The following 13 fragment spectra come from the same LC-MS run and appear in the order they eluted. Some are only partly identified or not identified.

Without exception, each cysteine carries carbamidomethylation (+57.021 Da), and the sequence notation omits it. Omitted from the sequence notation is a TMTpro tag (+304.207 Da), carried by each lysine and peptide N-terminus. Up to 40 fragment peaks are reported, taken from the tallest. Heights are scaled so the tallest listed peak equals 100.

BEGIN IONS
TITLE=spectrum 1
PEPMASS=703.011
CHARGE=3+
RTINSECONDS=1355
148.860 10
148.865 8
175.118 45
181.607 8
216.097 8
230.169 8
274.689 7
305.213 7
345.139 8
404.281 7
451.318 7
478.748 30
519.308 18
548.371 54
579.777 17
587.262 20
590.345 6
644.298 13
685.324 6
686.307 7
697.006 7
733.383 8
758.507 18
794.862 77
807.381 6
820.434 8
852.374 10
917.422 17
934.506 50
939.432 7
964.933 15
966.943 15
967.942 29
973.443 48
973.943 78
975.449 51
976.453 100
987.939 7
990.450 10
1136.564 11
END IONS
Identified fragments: 175.12 y1+ +R, 934.51 y8+, 1136.56 y10+ +SD, 644.30 y11++ +E[Cation:Na], 794.86 y14++ +ATE, 852.37 y15++ +D, 404.28 b1+ +V, 519.31 b2+ +D, 590.35 b3+ +A, 820.43 b5+ +TE, 697.01 parent-H2O+++, 305.21 cleaved tag
Call: VDATEESDLAQQYGVR with a sodium ion in place of a proton (+21.982 Da) (unlocalised)
Confidence in the match: toss-up, 40%
Close rivals: none close
Precursor neutral mass: 2106.011 Da

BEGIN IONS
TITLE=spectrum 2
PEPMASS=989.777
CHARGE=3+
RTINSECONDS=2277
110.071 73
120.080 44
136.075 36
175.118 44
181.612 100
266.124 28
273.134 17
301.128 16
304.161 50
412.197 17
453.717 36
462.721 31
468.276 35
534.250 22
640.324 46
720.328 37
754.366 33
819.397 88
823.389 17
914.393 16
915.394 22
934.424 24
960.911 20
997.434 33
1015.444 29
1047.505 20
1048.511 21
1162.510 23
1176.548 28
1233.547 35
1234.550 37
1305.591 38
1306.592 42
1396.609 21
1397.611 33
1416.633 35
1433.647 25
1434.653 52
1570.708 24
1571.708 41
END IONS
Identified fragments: 175.12 y1+ +R, 304.16 y2+ +E, 534.25 y4+ +TE, 720.33 y5+ +W, 819.40 y6+ +V, 934.42 y7+ +D, 1047.51 y8+ +I, 1176.55 y9+ +E, 1305.59 y10+ +E, 1433.65 y11+ +Q, 1570.71 y12+ +H, 468.28 b1+ +Y, 640.32 b3+ +GD, 754.37 b4+ +N, 914.39 b5+ +C, 1015.44 b6+ +T, 1162.51 b7+ +F, 1233.55 b8+ +A, 1396.61 b9+ +Y, 1416.63 y11-NH3+, 997.43 b6-H2O+, 266.12 HQ internal, 273.13 YH-CO internal, 301.13 YH internal, 110.07 immonium H, 120.08 immonium F, 136.08 immonium Y, 915.39 b5+ isotope, 1048.51 y8+ isotope, 1234.55 b8+ isotope, 1306.59 y10+ isotope, 1397.61 b9+ isotope, 1434.65 y11+ isotope, 1571.71 y12+ isotope
Call: YGDNCTFAYHQEEIDVWTEER as its M+1 isotope
Confidence in the match: near certain, 99%
Close rivals: none close
Cleavages seen: 18 of 20
Taxon: Homo sapiens
Precursor neutral mass: 2966.309 Da (M+1 peak)

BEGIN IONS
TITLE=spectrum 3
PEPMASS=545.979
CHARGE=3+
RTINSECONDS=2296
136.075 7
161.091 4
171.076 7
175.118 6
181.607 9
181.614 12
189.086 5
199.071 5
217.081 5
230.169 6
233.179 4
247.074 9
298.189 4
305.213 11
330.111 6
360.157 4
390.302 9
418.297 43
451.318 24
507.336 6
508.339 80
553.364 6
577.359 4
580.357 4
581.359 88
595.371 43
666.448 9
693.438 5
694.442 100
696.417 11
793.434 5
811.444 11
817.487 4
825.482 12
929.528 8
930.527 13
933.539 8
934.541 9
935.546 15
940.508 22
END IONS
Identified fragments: 451.32 y1+ +K, 508.34 y2+ +G, 595.37 y3+ +S, 298.19 y3++, 696.42 y4+ +T, 811.44 y5+ +D, 418.30 b1+ +I, 581.36 b2+ +Y, 694.44 b3+ +L, 825.48 b4+ +M, 940.51 b5+ +D, 577.36 y3-H2O+, 793.43 y5-H2O+, 390.30 a1+, 553.36 a2+, 666.45 a3+, 161.09 TS-CO internal, 171.08 TS-H2O internal, 189.09 TS internal, 199.07 DT-H2O internal, 217.08 DT internal, 247.07 MD internal, 360.16 LMD internal, 136.08 immonium Y, 305.21 cleaved tag
Call: IYLMDTSGK
Confidence in the match: near certain, 99%
Close rivals: none close
Cleavages seen: 8 of 8
Taxon: Homo sapiens
Precursor neutral mass: 1634.915 Da

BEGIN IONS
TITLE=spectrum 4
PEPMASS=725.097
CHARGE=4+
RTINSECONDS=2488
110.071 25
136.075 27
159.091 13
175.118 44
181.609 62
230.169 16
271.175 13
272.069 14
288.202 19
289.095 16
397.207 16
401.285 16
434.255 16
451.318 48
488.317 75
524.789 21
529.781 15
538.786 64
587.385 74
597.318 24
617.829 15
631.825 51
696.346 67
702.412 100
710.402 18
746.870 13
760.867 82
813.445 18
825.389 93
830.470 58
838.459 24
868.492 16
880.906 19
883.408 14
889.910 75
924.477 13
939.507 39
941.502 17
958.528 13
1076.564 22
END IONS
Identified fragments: 175.12 y1+ +R, 288.20 y2+ +L, 401.29 y3+ +L, 488.32 y4+ +S, 587.39 y5+ +V, 702.41 y6+ +D, 830.47 y7+ +Q, 958.53 y8+ +Q, 434.26 b1+ +E, 597.32 b2+ +Y, 710.40 b3+ +L, 838.46 b4+ +Q, 939.51 b5+ +T, 1076.56 b6+ +H, 538.79 b6++, 631.83 b7++ +W, 696.35 b8++ +E, 760.87 b9++ +E, 825.39 b10++ +E, 889.91 b11++ +E, 271.18 y2-NH3+, 813.45 y7-NH3+, 941.50 y8-NH3+, 529.78 b6-H2O++, 880.91 b11-H2O++, 289.10 CQ internal, 110.07 immonium H, 136.08 immonium Y, 159.09 immonium W
Call: EYLQTHWEEEECQQDVSLLR as its M+1 isotope
Confidence in the match: near certain, 99%
Close rivals: none close
Cleavages seen: 19 of 19
Taxon: Homo sapiens
Precursor neutral mass: 2896.359 Da (M+1 peak)

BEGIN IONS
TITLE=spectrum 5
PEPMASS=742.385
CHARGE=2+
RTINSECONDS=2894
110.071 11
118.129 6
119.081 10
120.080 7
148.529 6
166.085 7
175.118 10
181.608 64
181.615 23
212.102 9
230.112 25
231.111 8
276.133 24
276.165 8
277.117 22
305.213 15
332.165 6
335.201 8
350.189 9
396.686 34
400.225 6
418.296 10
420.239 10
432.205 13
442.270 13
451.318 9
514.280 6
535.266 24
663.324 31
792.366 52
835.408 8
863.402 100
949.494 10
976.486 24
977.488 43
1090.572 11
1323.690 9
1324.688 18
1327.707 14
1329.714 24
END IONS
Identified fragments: 166.09 y1+ +F, 949.49 y8+, 420.24 b1+ +D, 535.27 b2+ +D, 663.32 b3+ +Q, 792.37 b4+ +E, 863.40 b5+ +A, 976.49 b6+ +I, 276.13 y2-H2O+, 277.12 y2-NH3+, 835.41 a5+, 120.08 immonium F, 305.21 cleaved tag
Call: DDQEAILTQF
Confidence in the match: near certain, 99%
Close rivals: none close
Cleavages seen: 7 of 9
Taxon: Homo sapiens
Precursor neutral mass: 1482.755 Da

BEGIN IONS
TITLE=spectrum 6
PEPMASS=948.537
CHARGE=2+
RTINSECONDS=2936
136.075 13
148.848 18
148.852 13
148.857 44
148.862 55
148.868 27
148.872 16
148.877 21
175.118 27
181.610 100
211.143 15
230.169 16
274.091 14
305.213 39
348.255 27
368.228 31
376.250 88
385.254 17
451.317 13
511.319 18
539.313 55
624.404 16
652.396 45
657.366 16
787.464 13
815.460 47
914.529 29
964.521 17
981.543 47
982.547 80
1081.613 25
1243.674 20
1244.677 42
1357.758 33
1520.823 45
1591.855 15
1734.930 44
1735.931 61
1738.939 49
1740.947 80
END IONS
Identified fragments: 175.12 y1+ +R, 385.25 y3+ +PI, 657.37 y6+ +GSQ, 981.54 y9+ +PLN, 1243.67 y11+ +YV, 376.25 b1+ +A, 539.31 b2+ +Y, 652.40 b3+ +L, 815.46 b4+ +Y, 914.53 b5+ +V, 368.23 y3-NH3+, 964.52 y9-NH3+, 348.26 a1+, 511.32 a2+, 624.40 a3+, 787.46 a4+, 136.08 immonium Y, 305.21 cleaved tag, 982.55 y9+ isotope, 1244.68 y11+ isotope
Call: AYLYVPLNGSQPIR as its M+1 isotope
Confidence in the match: near certain, 99%
Close rivals: none close
Cleavages seen: 8 of 13
Taxon: Homo sapiens
Precursor neutral mass: 1895.059 Da (M+1 peak)

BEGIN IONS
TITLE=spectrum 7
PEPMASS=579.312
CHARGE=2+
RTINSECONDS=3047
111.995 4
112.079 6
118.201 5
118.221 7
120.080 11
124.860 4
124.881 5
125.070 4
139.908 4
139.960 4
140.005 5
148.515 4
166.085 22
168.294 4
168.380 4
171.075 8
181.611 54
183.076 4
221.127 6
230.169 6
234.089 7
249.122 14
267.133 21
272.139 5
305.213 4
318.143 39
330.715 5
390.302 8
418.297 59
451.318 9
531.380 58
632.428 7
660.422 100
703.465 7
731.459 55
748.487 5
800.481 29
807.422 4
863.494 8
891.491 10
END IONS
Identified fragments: 166.09 y1+ +F, 267.13 y2+ +T, 418.30 b1+ +L, 531.38 b2+ +L, 660.42 b3+ +E, 731.46 b4+ +A, 891.49 b5+ +C, 249.12 y2-H2O+, 390.30 a1+, 632.43 a3+, 703.47 a4+, 863.49 a5+, 120.08 immonium F, 305.21 cleaved tag
Call: LLEACTF
Confidence in the match: near certain, 99%
Close rivals: none close
Cleavages seen: 6 of 6
Precursor neutral mass: 1156.609 Da

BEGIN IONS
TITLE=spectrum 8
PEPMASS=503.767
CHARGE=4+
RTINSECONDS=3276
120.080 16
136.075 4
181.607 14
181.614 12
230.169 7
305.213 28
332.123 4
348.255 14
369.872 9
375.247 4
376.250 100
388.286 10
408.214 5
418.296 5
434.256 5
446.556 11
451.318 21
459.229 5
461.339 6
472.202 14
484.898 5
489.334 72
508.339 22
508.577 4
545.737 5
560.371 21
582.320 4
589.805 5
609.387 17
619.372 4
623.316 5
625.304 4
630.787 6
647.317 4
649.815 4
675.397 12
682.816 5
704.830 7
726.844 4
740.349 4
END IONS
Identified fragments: 451.32 y1+ +K, 508.34 y2+ +G, 609.39 y3+ +T, 726.84 y10++, 376.25 b1+ +A, 489.33 b2+ +L, 560.37 b3+ +A, 675.40 b4+ +D, 348.26 a1+, 461.34 a2+, 120.08 immonium F, 305.21 cleaved tag
Call: ALADDDFLTVTGK + a calcium ion in place of two protons (+37.947 Da) (site open)
Confidence in the match: very likely, 90%
Close rivals: none close
Taxon: Homo sapiens
Precursor neutral mass: 2011.039 Da

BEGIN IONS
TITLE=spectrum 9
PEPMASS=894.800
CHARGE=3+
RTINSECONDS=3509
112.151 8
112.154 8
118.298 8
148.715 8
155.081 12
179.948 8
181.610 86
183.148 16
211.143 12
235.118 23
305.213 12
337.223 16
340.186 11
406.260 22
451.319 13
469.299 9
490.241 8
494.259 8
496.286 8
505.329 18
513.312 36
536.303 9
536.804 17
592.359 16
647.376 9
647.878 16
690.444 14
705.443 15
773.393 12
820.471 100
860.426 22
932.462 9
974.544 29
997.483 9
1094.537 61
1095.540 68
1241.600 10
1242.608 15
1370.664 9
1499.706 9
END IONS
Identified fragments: 513.31 y4+, 773.39 y6+ +ME, 860.43 y7+ +S, 997.48 y8+ +H, 1094.54 y9+ +P, 1241.60 y10+ +F, 406.26 b1+ +T, 505.33 b2+ +V, 592.36 b3+ +S, 705.44 b4+ +L, 820.47 b5+ +D, 974.54 b7+ +PG, 496.29 y4-NH3+, 490.24 y8-H2O++, 155.08 PG internal, 183.15 PL-CO internal, 211.14 PL internal, 235.12 PH internal, 340.19 PLE internal, 494.26 PGPLE internal, 305.21 cleaved tag, 1095.54 y9+ isotope
Call: TVSLDPGPLEQFPHSMEPQLR
Confidence in the match: near certain, 99%
Close rivals: none close
Cleavages seen: 12 of 20
Taxon: Homo sapiens
Precursor neutral mass: 2681.378 Da

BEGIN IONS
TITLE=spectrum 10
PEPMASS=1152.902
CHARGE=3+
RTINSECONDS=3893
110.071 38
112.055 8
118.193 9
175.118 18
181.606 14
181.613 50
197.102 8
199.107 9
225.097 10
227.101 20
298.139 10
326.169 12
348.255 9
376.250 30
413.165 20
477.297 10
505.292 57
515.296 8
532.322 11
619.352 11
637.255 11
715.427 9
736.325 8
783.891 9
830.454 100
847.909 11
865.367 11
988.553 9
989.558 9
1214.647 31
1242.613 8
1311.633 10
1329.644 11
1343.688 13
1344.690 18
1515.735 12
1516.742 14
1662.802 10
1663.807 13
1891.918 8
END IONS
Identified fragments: 175.12 y1+ +R, 532.32 y4+ +PIF, 619.35 y5+ +S, 988.55 y8+ +QQL, 1214.65 y10+ +PE, 1343.69 y11+ +E, 1515.74 y13+ +GD, 1662.80 y14+ +F, 376.25 b1+ +A, 505.29 b2+ +E, 715.43 b4+ +PL, 830.45 b5+ +D, 1242.61 b9+, 1329.64 b10+ +S, 847.91 b13++ +HVE, 515.30 y4-NH3+, 1311.63 b10-H2O+, 348.26 a1+, 477.30 a2+, 197.10 SH-CO internal, 199.11 EP-CO internal, 225.10 SH internal, 227.10 EP internal, 298.14 PEA internal, 326.17 PLD internal, 413.17 DPEA internal, 637.26 PEADSH internal, 110.07 immonium H, 989.56 y8+ isotope, 1344.69 y11+ isotope, 1516.74 y13+ isotope, 1663.81 y14+ isotope
Call: AEPLDPEADSHVEVFGDEPEQQLSPIFR as its M+1 isotope
Confidence in the match: near certain, 99%
Close rivals: none close
Cleavages seen: 15 of 27
Taxon: Homo sapiens
Precursor neutral mass: 3455.684 Da (M+1 peak)

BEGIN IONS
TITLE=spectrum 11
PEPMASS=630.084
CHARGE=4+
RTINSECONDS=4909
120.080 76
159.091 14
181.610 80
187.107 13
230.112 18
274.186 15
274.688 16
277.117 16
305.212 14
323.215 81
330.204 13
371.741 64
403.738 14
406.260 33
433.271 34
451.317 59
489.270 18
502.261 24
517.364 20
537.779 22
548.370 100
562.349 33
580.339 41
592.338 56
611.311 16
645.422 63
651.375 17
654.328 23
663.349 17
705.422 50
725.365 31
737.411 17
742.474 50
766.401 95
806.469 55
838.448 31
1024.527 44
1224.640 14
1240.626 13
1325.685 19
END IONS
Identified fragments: 451.32 y1+ +K, 548.37 y2+ +P, 274.69 y2++, 645.42 y3+ +P, 323.22 y3++, 742.47 y4+ +P, 371.74 y4++, 406.26 b1+ +T, 592.34 b2+ +W, 705.42 b3+ +L, 806.47 b4+ +T, 277.12 FE internal, 120.08 immonium F, 159.09 immonium W, 305.21 cleaved tag
Call: TWLTNGFDVFECPPPK as its M+1 isotope
Confidence in the match: near certain, 99%
Close rivals: none close
Cleavages seen: 8 of 15
Taxon: Homo sapiens
Precursor neutral mass: 2516.307 Da (M+1 peak)

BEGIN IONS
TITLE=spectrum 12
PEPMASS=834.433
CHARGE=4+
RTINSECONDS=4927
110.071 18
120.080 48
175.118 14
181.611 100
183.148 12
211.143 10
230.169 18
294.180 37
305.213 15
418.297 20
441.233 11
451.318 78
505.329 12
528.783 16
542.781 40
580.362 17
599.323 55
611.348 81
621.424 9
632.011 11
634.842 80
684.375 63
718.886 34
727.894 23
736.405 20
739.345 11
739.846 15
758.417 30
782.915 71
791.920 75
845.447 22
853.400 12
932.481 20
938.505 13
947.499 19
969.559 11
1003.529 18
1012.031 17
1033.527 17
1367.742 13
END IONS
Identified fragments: 451.32 y1+ +K, 611.35 y2+ +C, 758.42 y3+ +F, 845.45 y4+ +S, 932.48 y5+ +S, 1033.53 y6+ +T, 418.30 b1+ +I, 505.33 b2+ +S, 947.50 b6+, 542.78 b7++ +H, 599.32 b8++ +L, 634.84 b9++ +A, 1367.74 b10+ +V, 684.38 b10++, 727.89 b11++ +S, 791.92 b12++ +Q, 1012.03 b16++, 718.89 b11-H2O++, 782.92 b12-H2O++, 938.51 b15-H2O++, 1003.53 b16-NH3++, 183.15 PL-CO internal, 211.14 PL internal, 441.23 PLTE internal, 110.07 immonium H, 120.08 immonium F, 305.21 cleaved tag
Call: ISPEDTHLAVSQPLTEMFTSSFCK as its M+1 isotope
Confidence in the match: near certain, 99%
Close rivals: none close
Cleavages seen: 16 of 23
Taxon: Homo sapiens
Precursor neutral mass: 3333.703 Da (M+1 peak)

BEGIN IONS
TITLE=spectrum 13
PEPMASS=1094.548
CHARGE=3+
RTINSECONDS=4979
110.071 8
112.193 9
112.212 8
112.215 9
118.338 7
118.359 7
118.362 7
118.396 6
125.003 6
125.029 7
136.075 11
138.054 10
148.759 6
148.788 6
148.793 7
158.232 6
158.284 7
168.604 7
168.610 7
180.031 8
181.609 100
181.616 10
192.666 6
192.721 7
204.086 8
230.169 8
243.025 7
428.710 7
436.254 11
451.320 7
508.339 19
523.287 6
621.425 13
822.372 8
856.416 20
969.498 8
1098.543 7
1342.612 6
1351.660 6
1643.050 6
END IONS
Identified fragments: 451.32 y1+ +K, 508.34 y2+ +G, 621.43 y3+ +L, 436.25 b1+ +M, 523.29 b2+ +S, 856.42 b5+ +FGE, 969.50 b6+ +I, 1098.54 b7+ +E, 1342.61 b9+ +ED, 110.07 immonium H, 136.08 immonium Y
Call: MSFGEIEEDAYQEDLGFSLGHLGK as its M+1 isotope
Confidence in the match: very likely, 90%
Close rivals: none close
Cleavages seen: 9 of 23
Taxon: Homo sapiens
Precursor neutral mass: 3280.622 Da (M+1 peak)

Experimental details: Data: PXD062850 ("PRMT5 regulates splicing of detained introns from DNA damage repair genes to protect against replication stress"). Organism: Homo sapiens. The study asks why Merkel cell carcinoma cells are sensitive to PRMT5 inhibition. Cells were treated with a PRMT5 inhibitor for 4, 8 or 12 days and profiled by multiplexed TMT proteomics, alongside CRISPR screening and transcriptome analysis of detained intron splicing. Experimental condition: material: Merkel cell carcinoma cells. The proteins were cleaved with trypsin. Instrument: Orbitrap Eclipse; fragmentation: HCD.